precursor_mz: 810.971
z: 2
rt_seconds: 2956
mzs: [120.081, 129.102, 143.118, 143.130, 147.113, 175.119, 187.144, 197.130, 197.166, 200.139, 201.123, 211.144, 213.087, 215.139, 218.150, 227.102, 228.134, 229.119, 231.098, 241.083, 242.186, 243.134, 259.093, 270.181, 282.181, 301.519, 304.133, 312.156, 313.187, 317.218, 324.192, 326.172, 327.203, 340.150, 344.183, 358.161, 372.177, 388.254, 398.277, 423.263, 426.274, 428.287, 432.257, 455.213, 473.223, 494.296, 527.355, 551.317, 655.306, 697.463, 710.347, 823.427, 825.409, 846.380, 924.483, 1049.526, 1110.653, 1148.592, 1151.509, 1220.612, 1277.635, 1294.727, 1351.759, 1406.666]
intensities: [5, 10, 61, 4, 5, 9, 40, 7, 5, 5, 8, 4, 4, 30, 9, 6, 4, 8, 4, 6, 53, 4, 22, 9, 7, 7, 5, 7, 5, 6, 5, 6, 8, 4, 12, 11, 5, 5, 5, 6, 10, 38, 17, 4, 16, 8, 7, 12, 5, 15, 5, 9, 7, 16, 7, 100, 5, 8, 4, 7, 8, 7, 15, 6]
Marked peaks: y(1)-H2O = 129.102 | a(1) = 143.118 | y(1) = 147.113 | y(2)-H2O = 200.139 | y(2)-NH3 = 201.123 | y(2) = 218.150 | a(2) = 242.186 | b(2) = 270.181 | PLA internal = 282.181 | b(3) = 327.203 | y(4) = 428.287 | y(5) = 527.355 | y(7) = 697.463 | b(8) = 825.409 | b(9) = 924.483 | y(11) = 1110.653 | y(13) = 1294.727 | y(14) = 1351.759
Match: [+57.0215]-LVGPSGEQVGIVPLAK
Reliability: likely
Runners-up: n/a
Observed mass: 1619.927 Da

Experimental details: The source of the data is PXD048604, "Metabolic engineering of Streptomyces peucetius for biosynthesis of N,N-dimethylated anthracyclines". The sample originates from Streptomyces peucetius subsp. caesius. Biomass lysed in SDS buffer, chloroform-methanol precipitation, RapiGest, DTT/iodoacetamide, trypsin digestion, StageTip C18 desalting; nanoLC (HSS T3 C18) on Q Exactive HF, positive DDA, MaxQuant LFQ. The proteins underwent trypsin digestion. Instrument: Q Exactive HF, HCD.